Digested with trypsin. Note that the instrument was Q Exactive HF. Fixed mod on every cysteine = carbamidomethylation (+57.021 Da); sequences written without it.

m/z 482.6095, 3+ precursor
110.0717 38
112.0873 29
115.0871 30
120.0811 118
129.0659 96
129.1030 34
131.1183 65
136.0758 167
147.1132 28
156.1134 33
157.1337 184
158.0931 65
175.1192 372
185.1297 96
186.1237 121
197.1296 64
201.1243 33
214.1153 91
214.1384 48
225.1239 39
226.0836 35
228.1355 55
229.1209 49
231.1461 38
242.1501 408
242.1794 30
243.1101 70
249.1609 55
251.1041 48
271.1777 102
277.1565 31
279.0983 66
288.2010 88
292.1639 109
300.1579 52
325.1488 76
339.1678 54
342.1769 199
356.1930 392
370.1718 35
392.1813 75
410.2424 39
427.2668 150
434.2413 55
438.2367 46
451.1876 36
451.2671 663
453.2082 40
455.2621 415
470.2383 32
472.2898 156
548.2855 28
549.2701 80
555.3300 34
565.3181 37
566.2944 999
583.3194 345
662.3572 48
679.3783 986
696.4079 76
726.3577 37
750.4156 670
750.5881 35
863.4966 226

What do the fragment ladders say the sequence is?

For precursor m/z 482.6095 and charge 3+: neutral mass 1444.807 Da.

y ladder, starting at 19.018 for water plus a proton, read from the C-terminus:
y1 175.1192: +156.1014 = R
y2 288.2010: +113.0818 = L/I
y3 451.2671: +163.0661 = Y
y4 566.2944: +115.0273 = D
y5 679.3783: +113.0839 = L/I
y6 750.4156: +71.0373 = A
y7 863.4966: +113.0810 = L/I
Step from the final y ion to the whole peptide (MH+): 582.32 = a gap that this step does not resolve

The b-ion series, read from the N-terminus, with a start of 1.007 (one proton):
b2 242.1501: +241.1428 = a gap that fits L/I + Q (order open)
b3 356.1930: +114.0429 = N
b4 455.2621: +99.0691 = V
b5 583.3194: +128.0573 = Q
b6 696.4079: +113.0885 = L/I

Putting the steps together: <gap 241.1428>NVQLALDYLR. This is not a full sequence. Leu and Ile weigh the same, so both are written L.

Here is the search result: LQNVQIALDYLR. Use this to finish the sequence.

241.1428 = LQ (calculated 241.143)
Total: 1444.804 Da calculated, 1444.807 Da from the precursor.

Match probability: 0.99
Identified fragments: 112.0873 R-NH3 immonium | 136.0758 Y immonium | 157.1337 internal IA-CO | 158.0931 y1-NH3 | 175.1192 y1 | 185.1297 internal IA | 201.1243 internal LD-CO | 225.1239 b2-NH3 | 228.1355 internal VQ | 229.1209 internal LD | 242.1501 b2 | 243.1101 internal QN | 249.1609 internal YL-CO | 251.1041 internal DY-CO | 271.1777 y2-NH3 | 277.1565 internal YL | 279.0983 internal DY | 288.2010 y2 | 300.1579 internal ALD | 339.1678 b3-NH3 | 342.1769 internal QNV | 356.1930 b3 | 392.1813 internal LDY | 427.2668 a4 | 434.2413 y3-NH3 | 438.2367 b4-NH3 | 451.2671 y3 | 455.2621 b4 | 470.2383 internal QNVQ | 548.2855 y4-H2O | 549.2701 y4-NH3 | 555.3300 a5 | 566.2944 y4 | 583.3194 b5 | 662.3572 y5-NH3 | 679.3783 y5 | 696.4079 b6 | 750.4156 y6 | 863.4966 y7